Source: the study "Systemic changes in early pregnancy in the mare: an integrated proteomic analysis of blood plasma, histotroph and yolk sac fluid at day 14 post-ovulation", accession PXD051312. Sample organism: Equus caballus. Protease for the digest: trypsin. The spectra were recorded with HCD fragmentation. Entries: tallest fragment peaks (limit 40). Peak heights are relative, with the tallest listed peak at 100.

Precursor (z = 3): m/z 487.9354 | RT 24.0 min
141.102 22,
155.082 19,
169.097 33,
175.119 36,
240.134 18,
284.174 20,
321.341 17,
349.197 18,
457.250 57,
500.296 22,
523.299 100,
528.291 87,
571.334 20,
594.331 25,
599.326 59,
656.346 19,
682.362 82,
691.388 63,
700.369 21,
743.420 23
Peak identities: 284.174 y2, 523.299 y5, 594.331 y6, 691.388 y7, 457.250 b5, 528.291 b6, 599.326 b7, 700.369 b8, 682.362 b8-H2O, 500.296 a6, 571.334 a7, 141.102 internal AP-CO, 169.097 internal AP, 240.134 internal APA
ID: RGATAAATAPAPAAHK
Confidence in the match: very high
Mods: none; Formula: C62H104N22O19; Calculated monoisotopic mass: 1460.7848 Da; Precursor error: -0.3 ppm; Bonds covered: 8 of 15; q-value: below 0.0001; Residues whose order the peaks leave open: R1-A5, P12-A14, H15-K16